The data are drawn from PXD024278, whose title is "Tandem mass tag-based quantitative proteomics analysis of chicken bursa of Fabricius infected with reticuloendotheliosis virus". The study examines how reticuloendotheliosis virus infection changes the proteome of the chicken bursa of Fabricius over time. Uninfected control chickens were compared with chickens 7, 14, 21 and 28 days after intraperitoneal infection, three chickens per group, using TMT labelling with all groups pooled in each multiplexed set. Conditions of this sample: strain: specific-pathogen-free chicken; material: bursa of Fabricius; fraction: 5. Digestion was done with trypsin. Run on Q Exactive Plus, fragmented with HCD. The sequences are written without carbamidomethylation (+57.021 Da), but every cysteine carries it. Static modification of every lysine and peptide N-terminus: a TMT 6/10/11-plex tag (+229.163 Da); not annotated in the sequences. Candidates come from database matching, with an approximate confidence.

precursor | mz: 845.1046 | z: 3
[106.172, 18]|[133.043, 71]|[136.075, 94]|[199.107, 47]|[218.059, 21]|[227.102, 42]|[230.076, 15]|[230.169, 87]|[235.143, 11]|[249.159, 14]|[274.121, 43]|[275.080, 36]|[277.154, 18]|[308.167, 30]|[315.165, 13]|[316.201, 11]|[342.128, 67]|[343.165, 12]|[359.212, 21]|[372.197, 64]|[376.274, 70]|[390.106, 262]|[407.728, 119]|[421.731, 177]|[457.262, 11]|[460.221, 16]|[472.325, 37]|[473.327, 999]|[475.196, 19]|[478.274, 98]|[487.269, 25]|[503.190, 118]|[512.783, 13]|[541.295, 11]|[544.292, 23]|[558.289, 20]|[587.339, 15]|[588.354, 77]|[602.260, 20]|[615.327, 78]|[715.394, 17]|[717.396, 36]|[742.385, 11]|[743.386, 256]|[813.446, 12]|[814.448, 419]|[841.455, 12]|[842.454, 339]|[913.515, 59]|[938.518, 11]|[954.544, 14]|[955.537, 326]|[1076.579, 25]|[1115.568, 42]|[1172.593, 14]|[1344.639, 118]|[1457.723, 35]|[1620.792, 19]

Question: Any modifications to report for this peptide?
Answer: None to report.

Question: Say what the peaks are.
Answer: y_1 +K (376.274); y_2 +P (473.327); y_3 +D (588.354); y_4 +E (717.396); y_5 +P (814.448); y_5(2+) (407.728); y_6 +V (913.515); y_6(2+) (457.262); y_7 +Y (1076.579); b_1 +E (359.212); b_2 +Q (487.269); b_3 +G (544.292); b_4 +A (615.327); b_5 +Q (743.386); b_6 +V (842.454); b_7 +L (955.537); b_8 +C (1115.568); b_9 +G (1172.593); b_11 +GD (1344.639); b_12 +L (1457.723); b_13 +Y (1620.792); b_7-17 (938.518); a_5 (715.394); int PE-28 (199.107); int CG (218.059); int PE (227.102); int GGD (230.076); int LY-28 (249.159); int LC (274.121); int CGG (275.080); int LY (277.154); int PED (342.128); int CGGD (390.106); immonium C(cam) (133.043); immonium Y (136.075); cleaved tag (230.169)

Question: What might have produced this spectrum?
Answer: EQGAQVLCGGDLYVPEDPK
ID confidence: high, 99%

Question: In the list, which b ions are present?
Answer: b1, b2, b3, b4, b5, b6, b7, b8, b9, b11, b12 and b13.

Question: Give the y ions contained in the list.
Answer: y1, y2, y3, y4, y5, y6 and y7.

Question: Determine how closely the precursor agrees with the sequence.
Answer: Computed m/z 845.1051, giving -0.6 ppm error.

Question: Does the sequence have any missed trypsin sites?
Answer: It has none.